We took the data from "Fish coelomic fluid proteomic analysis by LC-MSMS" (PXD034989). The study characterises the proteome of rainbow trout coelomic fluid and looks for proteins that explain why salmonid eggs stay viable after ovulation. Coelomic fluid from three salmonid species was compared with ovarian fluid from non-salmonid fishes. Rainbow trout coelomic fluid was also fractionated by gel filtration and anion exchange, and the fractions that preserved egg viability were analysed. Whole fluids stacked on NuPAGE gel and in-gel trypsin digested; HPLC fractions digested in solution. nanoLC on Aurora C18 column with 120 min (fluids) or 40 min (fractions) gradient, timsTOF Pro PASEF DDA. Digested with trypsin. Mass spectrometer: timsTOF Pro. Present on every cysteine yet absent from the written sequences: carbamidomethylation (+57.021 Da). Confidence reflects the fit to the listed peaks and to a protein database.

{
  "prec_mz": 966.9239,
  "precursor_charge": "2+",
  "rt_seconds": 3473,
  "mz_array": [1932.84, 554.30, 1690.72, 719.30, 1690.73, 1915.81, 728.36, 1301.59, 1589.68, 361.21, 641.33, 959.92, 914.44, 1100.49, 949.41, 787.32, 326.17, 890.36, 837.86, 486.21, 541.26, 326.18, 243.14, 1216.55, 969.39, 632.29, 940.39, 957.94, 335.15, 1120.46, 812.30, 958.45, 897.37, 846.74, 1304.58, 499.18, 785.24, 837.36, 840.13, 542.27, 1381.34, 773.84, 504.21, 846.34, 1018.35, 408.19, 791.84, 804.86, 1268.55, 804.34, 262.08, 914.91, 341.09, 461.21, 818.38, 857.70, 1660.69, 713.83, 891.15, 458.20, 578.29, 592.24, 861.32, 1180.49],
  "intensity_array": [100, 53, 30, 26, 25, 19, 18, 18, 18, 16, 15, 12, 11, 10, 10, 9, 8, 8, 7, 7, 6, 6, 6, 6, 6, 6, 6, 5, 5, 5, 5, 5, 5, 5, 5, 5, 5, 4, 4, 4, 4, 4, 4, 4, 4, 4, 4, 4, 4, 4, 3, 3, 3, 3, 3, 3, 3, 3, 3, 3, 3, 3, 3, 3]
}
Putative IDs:
#1 EITCQSNGEWSSPFYK [very strong]
Calculated monoisotopic mass: 1931.8360 Da; Mass error: -1.4 ppm; Bond coverage: 11 of 15; Order not fixed by the main ion series: E1-I2, P13-K16
Peaks accounted for:
b2 243.14
b3-H2O 326.17
internal PFY 408.19
b4-H2O 486.21
b4 504.21
y4 554.30
y5 641.33
b6 719.30
y6 728.36
y14-NH3^2 837.36
y14-NH3^2 M+1 837.86
b8 890.36
y7 914.44
y9 1100.49
y11 1301.59
y13 1589.68
y14 1690.72
precursor 1932.84